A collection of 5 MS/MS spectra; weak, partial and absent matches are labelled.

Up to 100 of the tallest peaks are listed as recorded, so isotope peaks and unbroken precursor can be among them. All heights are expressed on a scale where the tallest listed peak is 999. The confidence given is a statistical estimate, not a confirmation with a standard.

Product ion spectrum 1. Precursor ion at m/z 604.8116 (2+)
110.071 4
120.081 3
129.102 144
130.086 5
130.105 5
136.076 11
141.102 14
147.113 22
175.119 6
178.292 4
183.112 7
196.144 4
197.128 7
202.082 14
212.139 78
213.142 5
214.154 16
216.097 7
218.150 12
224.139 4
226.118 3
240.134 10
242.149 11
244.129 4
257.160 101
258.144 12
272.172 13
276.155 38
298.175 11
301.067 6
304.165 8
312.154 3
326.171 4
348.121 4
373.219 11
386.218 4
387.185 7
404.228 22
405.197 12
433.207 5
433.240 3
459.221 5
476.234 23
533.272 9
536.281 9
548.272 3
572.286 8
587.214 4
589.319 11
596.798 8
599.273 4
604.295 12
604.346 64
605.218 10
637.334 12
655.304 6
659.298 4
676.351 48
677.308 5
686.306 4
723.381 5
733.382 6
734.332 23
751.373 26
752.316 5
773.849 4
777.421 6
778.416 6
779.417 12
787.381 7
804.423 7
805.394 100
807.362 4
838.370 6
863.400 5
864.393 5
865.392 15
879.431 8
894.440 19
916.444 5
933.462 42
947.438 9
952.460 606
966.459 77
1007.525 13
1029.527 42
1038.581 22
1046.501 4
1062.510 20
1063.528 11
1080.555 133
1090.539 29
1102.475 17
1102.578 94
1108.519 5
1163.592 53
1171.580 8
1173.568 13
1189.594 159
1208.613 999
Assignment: [+57.0215]-AKFESLAEEK, probability 70%; alternatively AK[+57.0215]FESLAEEK, probability 15%
Source protein: Hematopoietic lineage cell-specific protein (Hcls1, P49710)
Protein positions: 240-249
Protein's organism: Mus musculus
Peak assignments (best match): 147.113 y1, 276.155 y2, 405.197 y3, 476.234 y4, 589.319 y5, 676.351 y6, 805.394 y7, 952.460 y8, 1080.555 y9, 257.160 b2, 404.228 b3, 533.272 b4, 733.382 b6, 804.423 b7, 933.462 b8, 1062.510 b9, 129.102 y1-H2O, 130.086 y1-NH3, 258.144 y2-H2O, 387.185 y3-H2O, 572.286 y5-NH3, 1063.528 y9-NH3, 240.134 b2-NH3, 386.218 b3-H2O, 916.444 b8-NH3, 1208.613 parent, 120.081 immonium F, 130.105 y1-H2O+i

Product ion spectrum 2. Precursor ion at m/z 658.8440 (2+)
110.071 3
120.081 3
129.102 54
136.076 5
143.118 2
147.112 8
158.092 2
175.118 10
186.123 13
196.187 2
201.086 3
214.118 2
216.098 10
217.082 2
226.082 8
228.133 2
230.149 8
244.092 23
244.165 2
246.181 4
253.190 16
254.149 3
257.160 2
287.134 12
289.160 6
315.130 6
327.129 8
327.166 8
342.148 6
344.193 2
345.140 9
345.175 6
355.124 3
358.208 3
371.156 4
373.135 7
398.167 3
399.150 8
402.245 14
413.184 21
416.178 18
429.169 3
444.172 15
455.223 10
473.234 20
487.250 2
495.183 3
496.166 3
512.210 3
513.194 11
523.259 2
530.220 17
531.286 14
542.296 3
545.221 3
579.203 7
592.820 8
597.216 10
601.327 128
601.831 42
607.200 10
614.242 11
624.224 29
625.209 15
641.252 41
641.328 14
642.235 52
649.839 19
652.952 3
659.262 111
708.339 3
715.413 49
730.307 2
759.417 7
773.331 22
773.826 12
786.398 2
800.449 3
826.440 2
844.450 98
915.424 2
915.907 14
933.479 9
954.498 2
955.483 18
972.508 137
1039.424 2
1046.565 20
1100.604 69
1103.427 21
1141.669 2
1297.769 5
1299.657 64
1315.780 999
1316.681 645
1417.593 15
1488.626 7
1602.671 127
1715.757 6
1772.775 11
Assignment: N[+0.9840]TKQEIAEINR, probability 99%
PTMs: deamidation on N1
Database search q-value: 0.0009
Peak assignments: 175.118 y1, 289.160 y2, 402.245 y3, 531.286 y4, 715.413 y6, 358.208 y6^2, 844.450 y7, 972.508 y8, 1100.604 y9, 601.327 y10^2, 217.082 b2, 345.175 b3, 473.234 b4, 786.398 b7, 158.092 y1-NH3, 826.440 y7-H2O, 954.498 y8-H2O, 955.483 y8-NH3, 542.296 y9-NH3^2, 592.820 y10-NH3^2, 327.166 b3-H2O, 455.223 b4-H2O, 649.839 parent-H2O^2, 1316.681 parent, 601.831 y10^2+i

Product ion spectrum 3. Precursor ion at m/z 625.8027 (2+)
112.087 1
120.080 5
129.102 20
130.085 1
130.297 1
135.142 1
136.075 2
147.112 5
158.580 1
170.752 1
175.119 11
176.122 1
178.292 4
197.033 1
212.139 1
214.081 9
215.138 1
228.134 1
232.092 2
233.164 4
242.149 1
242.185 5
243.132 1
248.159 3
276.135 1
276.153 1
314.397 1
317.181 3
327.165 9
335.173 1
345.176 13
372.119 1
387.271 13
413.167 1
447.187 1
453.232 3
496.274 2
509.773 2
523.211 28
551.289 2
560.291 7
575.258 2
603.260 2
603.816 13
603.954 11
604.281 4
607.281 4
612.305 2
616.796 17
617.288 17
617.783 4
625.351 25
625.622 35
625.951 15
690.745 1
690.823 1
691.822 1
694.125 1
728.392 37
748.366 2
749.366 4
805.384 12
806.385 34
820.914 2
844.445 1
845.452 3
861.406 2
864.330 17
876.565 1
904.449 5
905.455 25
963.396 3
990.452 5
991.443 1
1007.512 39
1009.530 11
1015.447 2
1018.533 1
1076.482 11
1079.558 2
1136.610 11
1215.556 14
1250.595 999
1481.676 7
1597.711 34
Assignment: LNGTDPEDVIR, carrying a sodium ion in place of a proton (+21.982 Da) at an undetermined site, probability 40%
Peak assignments: 175.119 y1, 387.271 y3, 728.392 y6, 228.134 b2, 523.211 b5, 864.330 b8, 963.396 b9, 1076.482 b10, 616.796 parent-H2O^2, 617.288 parent-NH3^2, 1250.595 parent, 112.087 immonium R-NH3, 176.122 y1+i

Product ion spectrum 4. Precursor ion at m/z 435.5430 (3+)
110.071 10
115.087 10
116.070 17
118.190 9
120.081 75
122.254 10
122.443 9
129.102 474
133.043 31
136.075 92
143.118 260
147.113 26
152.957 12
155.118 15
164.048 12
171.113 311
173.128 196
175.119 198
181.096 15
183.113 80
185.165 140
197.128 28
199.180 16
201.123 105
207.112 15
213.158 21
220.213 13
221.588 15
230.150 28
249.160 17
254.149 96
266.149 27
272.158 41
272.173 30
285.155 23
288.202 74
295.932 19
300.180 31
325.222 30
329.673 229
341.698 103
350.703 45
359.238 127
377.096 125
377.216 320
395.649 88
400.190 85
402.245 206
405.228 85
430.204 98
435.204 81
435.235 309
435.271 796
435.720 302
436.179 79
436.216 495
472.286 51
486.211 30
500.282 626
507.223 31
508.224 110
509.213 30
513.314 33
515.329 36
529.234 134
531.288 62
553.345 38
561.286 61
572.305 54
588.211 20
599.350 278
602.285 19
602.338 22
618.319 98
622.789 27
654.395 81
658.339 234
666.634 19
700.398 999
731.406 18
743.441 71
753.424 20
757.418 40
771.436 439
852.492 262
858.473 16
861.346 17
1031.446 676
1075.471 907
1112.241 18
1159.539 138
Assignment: TKYETELNLR + a calcium ion in place of two protons (+37.947 Da) (site open), probability 90%
Peak assignments: 175.119 y1, 288.202 y2, 402.245 y3, 515.329 y4, 1075.471 y8, 602.285 y9^2, 230.150 b2, 395.649 b6^2, 509.213 b8^2, 529.234 y8-H2O^2, 136.075 immonium Y

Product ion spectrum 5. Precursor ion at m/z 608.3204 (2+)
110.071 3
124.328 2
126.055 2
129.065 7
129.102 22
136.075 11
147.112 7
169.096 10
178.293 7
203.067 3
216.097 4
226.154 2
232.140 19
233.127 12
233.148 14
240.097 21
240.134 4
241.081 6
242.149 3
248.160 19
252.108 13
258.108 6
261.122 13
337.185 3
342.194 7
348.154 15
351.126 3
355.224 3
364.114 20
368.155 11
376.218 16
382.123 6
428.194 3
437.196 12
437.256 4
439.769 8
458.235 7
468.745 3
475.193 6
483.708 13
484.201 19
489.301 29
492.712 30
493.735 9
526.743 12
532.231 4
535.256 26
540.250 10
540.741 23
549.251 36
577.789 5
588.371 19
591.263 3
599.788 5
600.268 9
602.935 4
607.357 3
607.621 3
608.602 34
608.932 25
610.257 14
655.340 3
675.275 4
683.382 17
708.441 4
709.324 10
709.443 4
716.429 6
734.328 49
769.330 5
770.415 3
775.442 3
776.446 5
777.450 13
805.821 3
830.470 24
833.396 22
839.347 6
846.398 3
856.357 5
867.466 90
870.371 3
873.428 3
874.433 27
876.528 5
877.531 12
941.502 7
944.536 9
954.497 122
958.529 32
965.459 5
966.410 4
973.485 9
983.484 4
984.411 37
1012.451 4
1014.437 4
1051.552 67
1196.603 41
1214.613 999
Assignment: EQQNQVLQTK, probability 90%
PTMs: none
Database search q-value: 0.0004
Cleavage: one end was not made by the enzyme
Peak assignments: 147.112 y1, 248.160 y2, 376.218 y3, 489.301 y4, 588.371 y5, 716.429 y6, 830.470 y7, 958.529 y8, 258.108 b2, 129.102 y1-H2O, 941.502 y8-NH3, 240.097 b2-H2O, 241.081 b2-NH3, 368.155 b3-H2O, 610.257 b5-H2O, 709.324 b6-H2O

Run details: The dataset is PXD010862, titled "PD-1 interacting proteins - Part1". The sample was obtained from Mus musculus. Enzymatic digestion was performed using trypsin. MS/MS acquired on Orbitrap Fusion Lumos. Peaks come from MaxQuant's processed lists, in which most multiply charged fragments are given as 1+.